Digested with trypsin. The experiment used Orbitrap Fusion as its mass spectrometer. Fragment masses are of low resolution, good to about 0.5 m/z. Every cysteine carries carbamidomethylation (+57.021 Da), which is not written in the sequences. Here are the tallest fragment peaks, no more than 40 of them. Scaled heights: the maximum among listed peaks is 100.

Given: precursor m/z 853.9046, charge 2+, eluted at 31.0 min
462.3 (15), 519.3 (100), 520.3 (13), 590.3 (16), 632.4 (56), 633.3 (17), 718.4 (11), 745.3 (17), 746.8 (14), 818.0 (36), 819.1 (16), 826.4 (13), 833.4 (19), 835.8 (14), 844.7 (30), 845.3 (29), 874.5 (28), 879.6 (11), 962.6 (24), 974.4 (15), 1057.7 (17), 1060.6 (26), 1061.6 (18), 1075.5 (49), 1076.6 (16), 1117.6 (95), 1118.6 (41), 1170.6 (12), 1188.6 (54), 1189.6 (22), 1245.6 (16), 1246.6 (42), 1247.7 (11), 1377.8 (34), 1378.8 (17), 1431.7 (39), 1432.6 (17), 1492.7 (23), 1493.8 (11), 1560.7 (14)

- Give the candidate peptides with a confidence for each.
  ITDMEGGEEIIGWEK - 0.99

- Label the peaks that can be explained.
  y4+ = 519.3, y10+ = 1117.6, y5+ = 632.4, b11+ = 1188.6, b10+ = 1075.5, y11+ = 1246.6, y10+ M+1 = 1118.6, b13+ = 1431.7, y12+ = 1377.8, y7+ = 874.5, y9+ = 1060.6, y13+ = 1492.7, b11+ M+1 = 1189.6, b8+ = 833.4, y9+ M+1 = 1061.6, y5+ M+1 = 633.3, y12+ M+1 = 1378.8, b13+ M+1 = 1432.6, b5+ = 590.3, b10+ M+1 = 1076.6, b12+ = 1245.6, y3+ = 462.3, y13++ = 746.8, b14+ = 1560.7, y4+ M+1 = 520.3, b11-H2O+ = 1170.6, y11+ M+1 = 1247.7, y13+ M+1 = 1493.8